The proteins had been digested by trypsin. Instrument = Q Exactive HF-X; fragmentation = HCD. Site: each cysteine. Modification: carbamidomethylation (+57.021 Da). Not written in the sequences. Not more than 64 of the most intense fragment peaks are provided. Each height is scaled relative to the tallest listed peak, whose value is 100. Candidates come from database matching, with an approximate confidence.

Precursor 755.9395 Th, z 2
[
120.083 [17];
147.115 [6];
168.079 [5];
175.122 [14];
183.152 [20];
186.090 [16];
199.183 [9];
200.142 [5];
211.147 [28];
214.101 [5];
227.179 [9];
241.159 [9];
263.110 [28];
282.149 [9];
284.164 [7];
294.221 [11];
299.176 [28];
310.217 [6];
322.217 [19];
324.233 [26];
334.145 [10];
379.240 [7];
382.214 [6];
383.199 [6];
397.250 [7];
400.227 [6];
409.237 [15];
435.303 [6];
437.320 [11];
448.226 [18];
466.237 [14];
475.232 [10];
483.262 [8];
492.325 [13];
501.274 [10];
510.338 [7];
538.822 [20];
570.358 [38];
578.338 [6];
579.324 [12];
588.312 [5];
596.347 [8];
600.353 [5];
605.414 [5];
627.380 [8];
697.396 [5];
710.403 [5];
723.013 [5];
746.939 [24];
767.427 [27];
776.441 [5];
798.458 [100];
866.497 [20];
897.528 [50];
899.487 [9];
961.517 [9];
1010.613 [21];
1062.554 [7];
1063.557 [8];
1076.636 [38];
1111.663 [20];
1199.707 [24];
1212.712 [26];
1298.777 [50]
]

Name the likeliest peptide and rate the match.
QGLTTIVPIIGGGER
Confidence: 0.90

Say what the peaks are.
175.12 is y1, 475.23 is y5, 588.31 is y6, 798.46 is y8, 897.53 is y9, 1010.61 is y10, 1111.66 is y11, 1212.71 is y12, 186.09 is b2, 299.18 is b3, 400.23 is b4, 501.27 is b5, 168.08 is b2-H2O, 282.15 is b3-NH3, 382.21 is b4-H2O, 383.20 is b4-NH3, 483.26 is b5-H2O, 596.35 is b6-H2O, 746.94 is parent-H2O++, 183.15 is internal PI-CO, 199.18 is internal II-CO, 211.15 is internal PI, 227.18 is internal II, 310.22 is internal IVP, 324.23 is internal PII

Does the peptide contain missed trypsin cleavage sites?
Count: 0.

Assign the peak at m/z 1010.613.
m/z 1010.613 is y10: the last 10 residues (IVPIIGGGER), charge 1+.

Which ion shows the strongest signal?
Ion y8 is the peak at m/z 798.458: the last 8 residues (PIIGGGER), charge 1+.